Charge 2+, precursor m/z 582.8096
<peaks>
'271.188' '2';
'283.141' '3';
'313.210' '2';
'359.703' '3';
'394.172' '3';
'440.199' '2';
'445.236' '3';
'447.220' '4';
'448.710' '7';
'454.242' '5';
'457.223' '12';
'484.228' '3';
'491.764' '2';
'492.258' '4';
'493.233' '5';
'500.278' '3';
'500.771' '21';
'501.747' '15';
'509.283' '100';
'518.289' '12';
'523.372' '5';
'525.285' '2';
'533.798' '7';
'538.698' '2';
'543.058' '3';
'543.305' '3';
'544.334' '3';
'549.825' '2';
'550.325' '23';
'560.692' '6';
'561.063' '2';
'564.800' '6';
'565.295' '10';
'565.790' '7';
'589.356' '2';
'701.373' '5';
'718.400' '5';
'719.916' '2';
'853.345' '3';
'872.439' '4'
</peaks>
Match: RRYLENGKE 99%
Calculated mass: 1163.6047 Da; Error: -0.1 ppm; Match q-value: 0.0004; Measured neutral mass: 1163.605 Da; Order not shown by the fragments: Y3-L4, N6-G7
Fragment annotation:
b8^2+: 509.283
b8-NH3^2+: 500.771
b5-NH3: 701.373
b5: 718.400
b7-NH3: 872.439
y4: 447.220
b5^2+: 359.703
b7^2+: 445.236
b8-H2O^2+: 500.278
b2: 313.210
b4: 589.356

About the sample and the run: The sample analysed here came from Homo sapiens. Recorded for this sample: material: CD34-enriched hematopoietic progenitor cells from mobilized blood; clinical group: benign (no hematological malignancy); extract: HLA class I peptides (W6/32 immunoaffinity); method: nano-LC-MS/MS, Orbitrap Fusion Lumos, CID, positive. Keep in mind that nobody digested this sample with a protease before measuring it. Which fragmentation method? CID.